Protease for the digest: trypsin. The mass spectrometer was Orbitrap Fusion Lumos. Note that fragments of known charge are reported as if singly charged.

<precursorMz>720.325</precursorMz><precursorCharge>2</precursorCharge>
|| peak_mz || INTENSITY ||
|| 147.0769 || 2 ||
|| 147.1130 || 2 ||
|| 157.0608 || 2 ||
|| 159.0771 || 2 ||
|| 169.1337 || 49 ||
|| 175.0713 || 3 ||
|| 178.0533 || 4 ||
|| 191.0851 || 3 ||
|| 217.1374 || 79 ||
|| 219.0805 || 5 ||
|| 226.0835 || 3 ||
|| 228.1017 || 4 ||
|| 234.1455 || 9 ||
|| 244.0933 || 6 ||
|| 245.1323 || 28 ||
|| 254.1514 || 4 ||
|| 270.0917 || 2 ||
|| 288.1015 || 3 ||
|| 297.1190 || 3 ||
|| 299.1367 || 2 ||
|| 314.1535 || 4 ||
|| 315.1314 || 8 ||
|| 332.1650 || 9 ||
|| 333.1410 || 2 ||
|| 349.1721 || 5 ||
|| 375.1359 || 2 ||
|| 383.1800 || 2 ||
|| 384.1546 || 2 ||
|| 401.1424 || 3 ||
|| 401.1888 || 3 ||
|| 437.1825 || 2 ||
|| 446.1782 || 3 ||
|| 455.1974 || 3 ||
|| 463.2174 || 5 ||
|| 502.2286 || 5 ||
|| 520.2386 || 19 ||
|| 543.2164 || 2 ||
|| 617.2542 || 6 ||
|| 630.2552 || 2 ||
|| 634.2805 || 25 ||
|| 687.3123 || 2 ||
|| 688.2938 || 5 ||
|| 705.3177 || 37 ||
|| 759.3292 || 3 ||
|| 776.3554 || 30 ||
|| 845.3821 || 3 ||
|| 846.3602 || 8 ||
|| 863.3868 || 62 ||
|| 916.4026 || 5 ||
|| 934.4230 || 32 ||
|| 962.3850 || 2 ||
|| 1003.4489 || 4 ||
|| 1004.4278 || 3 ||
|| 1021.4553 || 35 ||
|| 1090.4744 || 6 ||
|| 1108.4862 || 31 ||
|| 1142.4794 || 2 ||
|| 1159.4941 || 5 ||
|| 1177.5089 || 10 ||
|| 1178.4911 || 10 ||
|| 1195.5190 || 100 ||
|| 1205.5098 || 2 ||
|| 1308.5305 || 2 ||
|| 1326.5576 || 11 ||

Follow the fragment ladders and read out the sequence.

The neutral mass of the precursor (m/z 720.325, 2+) is 1438.635 Da.

y ions, from the C-terminus, starting at water plus a proton (19.018):
y1 147.1130: +128.0952 = K
y2 234.1455: +87.0325 = S
y3 349.1721: +115.0266 = D
y4 463.2174: +114.0453 = N
y5 520.2386: +57.0212 = G
y6 634.2805: +114.0419 = N
y7 705.3177: +71.0372 = A
y8 776.3554: +71.0377 = A
y9 863.3868: +87.0314 = S
y10 934.4230: +71.0362 = A
y11 1021.4553: +87.0323 = S
y12 1108.4862: +87.0309 = S
y13 1195.5190: +87.0328 = S
y14 1326.5576: +131.0386 = M
Delta mass, final y ion to intact peptide (MH+): 113.09 = L/I

b series (read from the N-terminus; start 1.007, a proton):
b2 245.1323: +244.1250 = a gap consistent with F + P, or L/I + M
b3 332.1650: +87.0327 = S

Answer: the peptide is IMSSSASAANGNDSK, with calculated mass 1438.636 Da. Note that the steps do not separate L from I.

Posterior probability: 99%
Peak labels: 147.1130 -> y1 +K, 234.1455 -> y2 +S, 349.1721 -> y3 +D, 463.2174 -> y4 +N, 520.2386 -> y5 +G, 634.2805 -> y6 +N, 705.3177 -> y7 +A, 776.3554 -> y8 +A, 863.3868 -> y9 +S, 934.4230 -> y10 +A, 1021.4553 -> y11 +S, 1108.4862 -> y12 +S, 1195.5190 -> y13 +S, 1326.5576 -> y14 +M, 245.1323 -> b2 +IM, 332.1650 -> b3 +S, 502.2286 -> y5-18, 617.2542 -> y6-17, 687.3123 -> y7-18, 688.2938 -> y7-17, 759.3292 -> y8-17, 845.3821 -> y9-18, 846.3602 -> y9-17, 1003.4489 -> y11-18, 1004.4278 -> y11-17, 1090.4744 -> y12-18, 1177.5089 -> y13-18, 1178.4911 -> y13-17, 314.1535 -> b3-18, 401.1888 -> b4-18, 217.1374 -> a2, 147.0769 -> int. SS-28, 157.0608 -> int. SS-18, 159.0771 -> int. SA, 175.0713 -> int. SS, 191.0851 -> int. MS-28, 219.0805 -> int. MS, 333.1410 -> int. SSSA, 401.1424 -> int. NGND